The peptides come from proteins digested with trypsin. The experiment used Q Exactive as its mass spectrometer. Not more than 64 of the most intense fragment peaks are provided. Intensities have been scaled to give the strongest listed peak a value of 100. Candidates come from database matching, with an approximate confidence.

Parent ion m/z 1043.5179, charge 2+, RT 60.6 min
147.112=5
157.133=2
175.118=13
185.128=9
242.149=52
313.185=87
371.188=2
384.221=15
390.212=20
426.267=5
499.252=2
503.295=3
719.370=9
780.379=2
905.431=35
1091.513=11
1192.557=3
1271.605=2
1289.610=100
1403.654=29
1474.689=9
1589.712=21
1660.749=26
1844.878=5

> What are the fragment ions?
1289.610 (y11), 313.185 (b3), 242.149 (b2), 905.431 (y8), 1403.654 (y12), 1660.749 (y15), 1589.712 (y14), 390.212 (y3), 384.221 (int(QAIA)), 1091.513 (y9), 719.370 (y6), 185.128 (int(AI)), 1474.689 (y13), 426.267 (b4), 147.112 (y1), 1844.878 (y17), 503.295 (y4), 1192.557 (y10), 780.379 (b8-NH3), 157.133 (int(AI-CO)), 1271.605 (y11-H2O), 371.188 (int(AIAD))

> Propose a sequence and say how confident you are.
IQAIADANPTWGESEIGWK (99%)

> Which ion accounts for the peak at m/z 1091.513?
m/z 1091.513 is labelled y9, which refers to the last 9 residues (WGESEIGWK), charge 1+.

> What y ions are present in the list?
y1, y3, y4, y6, y8, y9, y10, y11, y12, y13, y14, y15 and y17.

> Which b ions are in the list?
b2, b3 and b4.